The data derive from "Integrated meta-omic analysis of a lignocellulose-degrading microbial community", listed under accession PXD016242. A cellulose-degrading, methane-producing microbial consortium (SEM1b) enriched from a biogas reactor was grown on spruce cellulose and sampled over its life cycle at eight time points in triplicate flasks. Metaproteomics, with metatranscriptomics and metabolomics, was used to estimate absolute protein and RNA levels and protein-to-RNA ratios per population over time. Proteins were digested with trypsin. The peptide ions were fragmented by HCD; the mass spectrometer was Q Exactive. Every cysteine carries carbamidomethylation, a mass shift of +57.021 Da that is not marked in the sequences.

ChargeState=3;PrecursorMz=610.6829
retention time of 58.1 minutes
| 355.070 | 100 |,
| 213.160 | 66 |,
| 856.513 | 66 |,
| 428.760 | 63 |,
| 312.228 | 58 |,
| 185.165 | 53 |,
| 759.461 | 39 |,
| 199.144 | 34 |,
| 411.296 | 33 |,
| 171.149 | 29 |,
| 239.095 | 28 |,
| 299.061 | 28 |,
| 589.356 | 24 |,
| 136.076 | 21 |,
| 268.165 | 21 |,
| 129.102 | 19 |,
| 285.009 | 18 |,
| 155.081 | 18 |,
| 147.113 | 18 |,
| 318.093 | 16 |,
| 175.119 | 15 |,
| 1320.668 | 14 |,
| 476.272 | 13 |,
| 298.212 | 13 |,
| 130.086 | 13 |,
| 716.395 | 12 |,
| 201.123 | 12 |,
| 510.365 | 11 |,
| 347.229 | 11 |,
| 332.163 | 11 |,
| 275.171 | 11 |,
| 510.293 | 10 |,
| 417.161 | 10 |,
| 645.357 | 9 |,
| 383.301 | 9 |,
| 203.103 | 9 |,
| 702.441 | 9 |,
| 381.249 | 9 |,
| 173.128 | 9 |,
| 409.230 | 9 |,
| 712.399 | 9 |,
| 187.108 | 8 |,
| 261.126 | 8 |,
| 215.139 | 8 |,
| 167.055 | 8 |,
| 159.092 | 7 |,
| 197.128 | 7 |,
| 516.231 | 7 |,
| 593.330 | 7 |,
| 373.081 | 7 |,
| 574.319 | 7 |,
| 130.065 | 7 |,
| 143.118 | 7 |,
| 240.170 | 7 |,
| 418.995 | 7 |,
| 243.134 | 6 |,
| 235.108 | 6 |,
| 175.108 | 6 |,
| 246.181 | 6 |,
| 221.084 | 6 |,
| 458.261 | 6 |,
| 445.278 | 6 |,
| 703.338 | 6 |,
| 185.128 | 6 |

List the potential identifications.
VLVVVSDDFPGIIETVK
ID confidence: firm

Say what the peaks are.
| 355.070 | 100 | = ?,
| 213.160 | 66 | = b2,
| 856.513 | 66 | = y8,
| 428.760 | 63 | = y8(2+),
| 312.228 | 58 | = b3,
| 185.165 | 53 | = a2,
| 759.461 | 39 | = y7,
| 199.144 | 34 | = int. VV,
| 411.296 | 33 | = b4,
| 171.149 | 29 | = int. VV-CO,
| 239.095 | 28 | = ?,
| 299.061 | 28 | = ?,
| 589.356 | 24 | = y5,
| 136.076 | 21 | = ?,
| 268.165 | 21 | = int. PGI,
| 129.102 | 19 | = y1-H2O,
| 285.009 | 18 | = ?,
| 155.081 | 18 | = int. PG,
| 147.113 | 18 | = y1,
| 318.093 | 16 | = int. SDD,
| 175.119 | 15 | = ?,
| 1320.668 | 14 | = y12,
| 476.272 | 13 | = y4,
| 298.212 | 13 | = int. VVV,
| 130.086 | 13 | = y1-NH3,
| 716.395 | 12 | = ?,
| 201.123 | 12 | = int. TV,
| 510.365 | 11 | = b5,
| 347.229 | 11 | = y3,
| 332.163 | 11 | = ?,
| 275.171 | 11 | = ?,
| 510.293 | 10 | = int. PGIIE,
| 417.161 | 10 | = int. VSDD,
| 645.357 | 9 | = ?,
| 383.301 | 9 | = a4,
| 203.103 | 9 | = ?,
| 702.441 | 9 | = y6,
| 381.249 | 9 | = int. PGII,
| 173.128 | 9 | = int. TV-CO,
| 409.230 | 9 | = ?,
| 712.399 | 9 | = ?,
| 187.108 | 8 | = int. VS,
| 261.126 | 8 | = ?,
| 215.139 | 8 | = int. IE-CO,
| 167.055 | 8 | = ?,
| 159.092 | 7 | = ?,
| 197.128 | 7 | = ?,
| 516.231 | 7 | = ?,
| 593.330 | 7 | = ?,
| 373.081 | 7 | = ?,
| 574.319 | 7 | = ?,
| 130.065 | 7 | = ?,
| 143.118 | 7 | = ?,
| 240.170 | 7 | = ?,
| 418.995 | 7 | = ?,
| 243.134 | 6 | = int. IE,
| 235.108 | 6 | = ?,
| 175.108 | 6 | = ?,
| 246.181 | 6 | = y2,
| 221.084 | 6 | = ?,
| 458.261 | 6 | = y4-H2O,
| 445.278 | 6 | = ?,
| 703.338 | 6 | = ?,
| 185.128 | 6 | = ?